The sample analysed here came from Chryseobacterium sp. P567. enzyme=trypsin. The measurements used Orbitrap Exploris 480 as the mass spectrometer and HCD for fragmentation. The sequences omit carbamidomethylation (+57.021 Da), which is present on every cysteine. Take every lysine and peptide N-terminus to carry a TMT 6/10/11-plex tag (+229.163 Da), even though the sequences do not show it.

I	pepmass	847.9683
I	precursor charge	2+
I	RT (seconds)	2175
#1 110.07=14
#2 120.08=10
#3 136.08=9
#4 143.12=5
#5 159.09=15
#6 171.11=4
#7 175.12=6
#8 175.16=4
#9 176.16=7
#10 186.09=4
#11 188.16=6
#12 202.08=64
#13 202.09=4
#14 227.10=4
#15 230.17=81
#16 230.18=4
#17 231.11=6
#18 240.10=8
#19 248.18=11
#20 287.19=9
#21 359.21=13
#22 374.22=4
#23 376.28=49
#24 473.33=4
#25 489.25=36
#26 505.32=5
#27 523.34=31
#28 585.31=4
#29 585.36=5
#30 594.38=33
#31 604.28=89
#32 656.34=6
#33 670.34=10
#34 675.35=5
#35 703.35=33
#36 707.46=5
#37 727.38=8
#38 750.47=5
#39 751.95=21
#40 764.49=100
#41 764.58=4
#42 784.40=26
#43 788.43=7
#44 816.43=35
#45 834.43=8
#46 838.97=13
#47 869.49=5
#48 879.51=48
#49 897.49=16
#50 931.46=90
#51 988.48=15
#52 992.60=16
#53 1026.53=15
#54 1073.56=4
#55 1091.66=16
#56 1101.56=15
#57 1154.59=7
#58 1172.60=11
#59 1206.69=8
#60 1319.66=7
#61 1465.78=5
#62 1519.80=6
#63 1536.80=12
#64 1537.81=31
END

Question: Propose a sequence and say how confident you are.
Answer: GSDDVLN[Deamidated]GIAFK (high, 99%)

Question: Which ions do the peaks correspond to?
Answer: [(120.08, "imm F"), (143.12, "internal GI-CO"), (171.11, "internal GI"), (230.17, "cleaved tag"), (287.19, "b1"), (374.22, "b2"), (376.28, "y1"), (489.25, "b3"), (523.34, "y2"), (594.38, "y3"), (604.28, "b4"), (675.35, "a5"), (703.35, "b5"), (707.46, "y4"), (764.49, "y5"), (788.43, "a6"), (816.43, "b6"), (838.97, "prec-H2O(2+)"), (879.51, "y6"), (931.46, "b7"), (988.48, "b8"), (992.60, "y7"), (1073.56, "a9"), (1091.66, "y8"), (1101.56, "b9"), (1154.59, "b10-H2O"), (1172.60, "b10"), (1206.69, "y9"), (1319.66, "b11")]